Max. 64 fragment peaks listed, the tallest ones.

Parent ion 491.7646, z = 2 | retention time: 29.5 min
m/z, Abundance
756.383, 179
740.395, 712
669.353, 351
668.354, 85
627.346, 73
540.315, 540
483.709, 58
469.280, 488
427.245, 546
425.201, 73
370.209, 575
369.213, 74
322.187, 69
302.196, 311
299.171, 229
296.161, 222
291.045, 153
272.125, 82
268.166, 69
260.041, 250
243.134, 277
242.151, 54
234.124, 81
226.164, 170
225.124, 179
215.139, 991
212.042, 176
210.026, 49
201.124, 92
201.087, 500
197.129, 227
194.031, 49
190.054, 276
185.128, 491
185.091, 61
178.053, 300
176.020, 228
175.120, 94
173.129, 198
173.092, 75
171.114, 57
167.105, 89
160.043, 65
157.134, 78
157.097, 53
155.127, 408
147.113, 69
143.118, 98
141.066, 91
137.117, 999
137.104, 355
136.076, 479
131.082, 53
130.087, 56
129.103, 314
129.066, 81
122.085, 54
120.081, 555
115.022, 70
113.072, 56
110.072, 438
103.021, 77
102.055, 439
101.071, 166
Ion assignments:
mz,ion
185.128,y1 +R(+10)
242.151,y2 +G
299.171,y3 +G
370.209,y4 +A
469.280,y5 +V
540.315,y6 +A
669.353,y7 +E
740.395,y8 +A
427.245,y9(2+) +L
243.134,b2 +EL
225.124,b2-18
296.161,b3-18
425.201,b4-18
102.055,a1
215.139,a2
101.071,int. AG-28
129.066,int. AG
143.118,int. AV-28
171.114,int. AV
173.092,int. AE-28
201.087,int. AE
272.125,int. AEA
Call: ELAEAVAGGR(+10)
Estimated probability: 0.99
Lower-ranked matches: -
Monoisotopic mass: 981.5119 Da
Source protein: SUMO-activating enzyme subunit 2 (UBA2, Q9UBT2)
Protein positions: 10-19
Observed mass: 981.515 Da
Order not shown by the fragments: none

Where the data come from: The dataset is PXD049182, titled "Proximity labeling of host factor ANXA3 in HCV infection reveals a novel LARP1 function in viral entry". The protein sample was treated with trypsin for digestion. The spectra come from Q Exactive, and fragmentation was by HCD.